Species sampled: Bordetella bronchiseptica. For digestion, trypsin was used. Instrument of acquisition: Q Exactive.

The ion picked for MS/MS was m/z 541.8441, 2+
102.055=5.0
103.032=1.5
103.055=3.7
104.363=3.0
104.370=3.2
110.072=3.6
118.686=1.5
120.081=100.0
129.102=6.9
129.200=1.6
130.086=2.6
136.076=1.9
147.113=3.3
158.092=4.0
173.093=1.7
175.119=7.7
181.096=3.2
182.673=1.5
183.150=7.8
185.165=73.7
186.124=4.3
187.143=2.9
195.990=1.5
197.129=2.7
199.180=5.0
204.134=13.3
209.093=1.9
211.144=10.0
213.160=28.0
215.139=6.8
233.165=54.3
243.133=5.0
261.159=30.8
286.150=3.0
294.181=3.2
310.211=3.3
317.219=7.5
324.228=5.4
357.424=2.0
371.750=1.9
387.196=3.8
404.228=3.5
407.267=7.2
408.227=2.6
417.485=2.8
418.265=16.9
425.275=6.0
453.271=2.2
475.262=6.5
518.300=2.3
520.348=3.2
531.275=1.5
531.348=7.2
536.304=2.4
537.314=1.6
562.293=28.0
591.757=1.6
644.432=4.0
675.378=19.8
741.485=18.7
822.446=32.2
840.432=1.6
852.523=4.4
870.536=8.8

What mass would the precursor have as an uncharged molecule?
1081.674 Da, i.e. (m/z − 1.00728) × 2.

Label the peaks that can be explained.
147.113: y1 +K, 204.134: y2 +G, 317.219: y3 +L, 418.265: y4 +T, 531.348: y5 +I, 644.432: y6 +L, 741.485: y7 +P, 870.536: y8 +E, 213.160: b2 +VI, 129.102: y1-H2O, 130.086: y1-NH3, 186.124: y2-H2O, 852.523: y8-H2O, 185.165: a2, 324.228: PLI internal, 425.275: PLIT internal, 453.271: IEPL internal, 102.055: imm(E)

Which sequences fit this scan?
VIEPLITLGK, near certain
Apparently also in the isolation window: FLFLSATGAR, 2+, precursor 541.80. Ions: 175.119: y1, 261.159: b2, 404.228: y4, 408.227: b3, 475.262: y5, 562.293: y6, 675.378: y7, 822.446: y8